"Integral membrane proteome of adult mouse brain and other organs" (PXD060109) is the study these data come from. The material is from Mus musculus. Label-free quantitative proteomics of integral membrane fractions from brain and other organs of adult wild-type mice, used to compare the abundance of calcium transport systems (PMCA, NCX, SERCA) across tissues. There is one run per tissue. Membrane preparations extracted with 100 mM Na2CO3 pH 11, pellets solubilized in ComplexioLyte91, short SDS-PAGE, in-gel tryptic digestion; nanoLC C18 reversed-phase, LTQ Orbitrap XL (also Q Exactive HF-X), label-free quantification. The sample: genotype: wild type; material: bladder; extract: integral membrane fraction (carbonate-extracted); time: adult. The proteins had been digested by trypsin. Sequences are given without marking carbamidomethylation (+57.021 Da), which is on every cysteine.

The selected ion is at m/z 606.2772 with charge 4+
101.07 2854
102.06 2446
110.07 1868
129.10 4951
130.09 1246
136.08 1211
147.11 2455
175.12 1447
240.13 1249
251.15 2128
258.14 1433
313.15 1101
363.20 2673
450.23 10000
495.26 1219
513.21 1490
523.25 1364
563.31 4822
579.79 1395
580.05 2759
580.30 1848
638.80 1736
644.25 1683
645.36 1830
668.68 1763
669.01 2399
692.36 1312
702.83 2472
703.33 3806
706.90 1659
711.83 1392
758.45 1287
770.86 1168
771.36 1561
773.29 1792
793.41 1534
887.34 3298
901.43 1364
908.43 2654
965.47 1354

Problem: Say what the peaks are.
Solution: 101.07: imm. Q | 102.06: imm. E | 110.07: imm. H | 175.12: y1 | 240.13: int EK-H2O | 251.15: b2 | 258.14: int EK | 363.20: y3 | 450.23: y4 | 513.21: b4 | 563.31: y5 | 638.80: y11-H2O^2 | 644.25: b5 | 692.36: y6 | 702.83: y12-H2O^2 | 703.33: y12-NH3^2 | 711.83: y12^2 | 773.29: b6 | 793.41: y7 | 887.34: b7 | 908.43: y8

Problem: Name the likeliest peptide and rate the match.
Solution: LHM(+15.99)DMENLQEEKDTEISSTR
ID confidence: 0.90
Other possibilities: LHMDM(+15.99)ENLQEEKDTEISSTR (confidence 0.05)
Same sequence; the site is what is uncertain.

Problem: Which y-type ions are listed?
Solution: y1, y3, y4, y5, y6, y7, y8 and y12.

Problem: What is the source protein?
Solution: Sarcolemmal membrane-associated protein (Slmap, Q3URD3), residues 572 to 591.

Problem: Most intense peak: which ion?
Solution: The ion observed at m/z 450.23 is y4. It represents the last 4 residues (SSTR), charge 1+.